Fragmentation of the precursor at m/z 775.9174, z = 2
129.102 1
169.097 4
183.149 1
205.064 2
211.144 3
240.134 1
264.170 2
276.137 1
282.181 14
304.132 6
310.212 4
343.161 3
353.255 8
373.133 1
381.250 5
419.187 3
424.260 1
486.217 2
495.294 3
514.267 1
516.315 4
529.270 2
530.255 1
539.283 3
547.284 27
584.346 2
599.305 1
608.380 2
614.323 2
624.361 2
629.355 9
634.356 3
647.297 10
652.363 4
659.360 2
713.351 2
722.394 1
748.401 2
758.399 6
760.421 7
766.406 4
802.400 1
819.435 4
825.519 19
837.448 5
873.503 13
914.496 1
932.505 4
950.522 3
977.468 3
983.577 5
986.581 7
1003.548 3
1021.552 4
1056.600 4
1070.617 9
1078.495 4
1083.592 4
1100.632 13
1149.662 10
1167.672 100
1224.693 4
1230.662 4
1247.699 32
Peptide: M(+15.99)GVFNIINEELKK (prob. 0.99)
Molecular formula: C69H115N17O21S
Monoisotopic mass: 1549.8174 Da
Matched intensity: 24%
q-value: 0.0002
Source protein: Uncharacterized protein (PPAR00522_LOCUS8147, A0A6U0UXS4)
Precursor neutral mass: 1549.820 Da
Annotated peaks: y1-18 at 129.102 | b2 at 205.064 | b3-64 at 240.134 | a3 at 276.137 | b3 at 304.132 | int NEE at 373.133 | int INEE at 486.217 | y5-17 at 629.355 | y6 at 760.421 | y7 at 873.503 | y8 at 986.581 | y9 at 1100.632 | y10-17 at 1230.662 | y10 at 1247.699
Probably mixed in: APLVPSGTPVINALAK/2 at m/z 774.46, with b2 at 169.097 | b3 at 282.181 | b4 at 381.250 | y5 at 516.315 | y8 at 825.519 | y11 at 1070.617 | y12 at 1167.672

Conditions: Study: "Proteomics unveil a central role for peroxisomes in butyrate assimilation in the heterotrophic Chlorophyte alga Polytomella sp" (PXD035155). Material from Polytomella sp. SAG 198.80 was analysed. Recorded for this sample: strain: SAG 198.80; material: cells; medium: HBP medium with butyrate (1 gC/L); time: exponential growth phase. Protein cleavage by trypsin. The instrument in this experiment was Q Exactive HF.